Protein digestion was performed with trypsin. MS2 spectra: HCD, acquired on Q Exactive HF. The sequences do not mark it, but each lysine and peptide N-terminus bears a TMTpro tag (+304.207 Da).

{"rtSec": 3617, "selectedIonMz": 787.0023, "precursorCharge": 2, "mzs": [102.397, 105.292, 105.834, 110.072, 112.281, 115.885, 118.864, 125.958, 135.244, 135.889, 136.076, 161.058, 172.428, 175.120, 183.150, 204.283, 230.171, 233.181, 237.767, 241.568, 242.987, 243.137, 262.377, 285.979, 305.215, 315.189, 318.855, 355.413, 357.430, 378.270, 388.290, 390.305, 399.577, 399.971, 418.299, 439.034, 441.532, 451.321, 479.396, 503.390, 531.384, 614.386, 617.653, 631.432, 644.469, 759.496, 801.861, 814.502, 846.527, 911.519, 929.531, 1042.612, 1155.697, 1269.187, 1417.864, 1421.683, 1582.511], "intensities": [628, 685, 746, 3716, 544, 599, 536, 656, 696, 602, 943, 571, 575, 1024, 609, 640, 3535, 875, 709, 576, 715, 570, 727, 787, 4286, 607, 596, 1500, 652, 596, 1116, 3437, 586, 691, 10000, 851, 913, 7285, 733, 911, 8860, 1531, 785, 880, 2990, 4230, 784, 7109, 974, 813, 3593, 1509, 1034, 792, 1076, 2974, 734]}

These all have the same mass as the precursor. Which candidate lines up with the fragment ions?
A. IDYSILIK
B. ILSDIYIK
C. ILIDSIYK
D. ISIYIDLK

Result: C, ILIDSIYK. Looking at matched b and y ions, we get 3 for A, 6 for B, 11 for C and 3 for D.

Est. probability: 99%
Fragment matches:
* 136.076 = Imm-Y
* 305.215 = whole tag
* 390.305 = a1+
* 418.299 = b1+
* 451.321 = y1+
* 503.390 = a2+
* 531.384 = b2+
* 614.386 = y2+
* 644.469 = b3+
* 759.496 = b4+
* 814.502 = y4+
* 846.527 = b5+
* 911.519 = y5-H2O+
* 929.531 = y5+
* 1042.612 = y6+
* 1155.697 = y7+